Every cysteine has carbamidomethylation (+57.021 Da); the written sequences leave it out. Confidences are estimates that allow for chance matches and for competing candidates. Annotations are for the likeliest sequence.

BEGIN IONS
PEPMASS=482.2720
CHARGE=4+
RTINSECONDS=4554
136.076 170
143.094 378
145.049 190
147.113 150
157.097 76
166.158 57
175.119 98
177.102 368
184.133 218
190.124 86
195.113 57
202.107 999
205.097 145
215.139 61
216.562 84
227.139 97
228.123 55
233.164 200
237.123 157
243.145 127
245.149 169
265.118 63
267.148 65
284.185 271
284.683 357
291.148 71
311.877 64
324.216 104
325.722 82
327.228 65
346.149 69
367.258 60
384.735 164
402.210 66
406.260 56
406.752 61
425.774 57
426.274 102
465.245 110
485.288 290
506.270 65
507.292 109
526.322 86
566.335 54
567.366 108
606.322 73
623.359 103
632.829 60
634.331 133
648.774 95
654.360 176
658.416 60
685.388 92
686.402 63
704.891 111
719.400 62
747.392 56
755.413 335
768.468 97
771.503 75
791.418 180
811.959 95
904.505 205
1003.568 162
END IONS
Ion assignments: 136.076 (imm Y) | 147.113 (y1) | 157.097 (b2) | 507.292 (y4) | 566.335 (y9++) | 623.359 (y10++) | 654.360 (y5) | 704.891 (y11++) | 755.413 (y12++) | 791.418 (y6) | 811.959 (y13++) | 904.505 (y7) | 1003.568 (y8)
Candidate: VGFITYNKVLHFFNVK
Posterior probability: 0.99
Calculated mass: 1925.0563 Da | Share of listed intensity explained: 22% | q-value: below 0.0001 | Residues whose order the peaks leave open: V1-G2, F13-V15

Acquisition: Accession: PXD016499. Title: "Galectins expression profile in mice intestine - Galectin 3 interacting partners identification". This one is from Mus musculus. Peptides were produced with trypsin as the protease. Spectra were acquired by HCD fragmentation.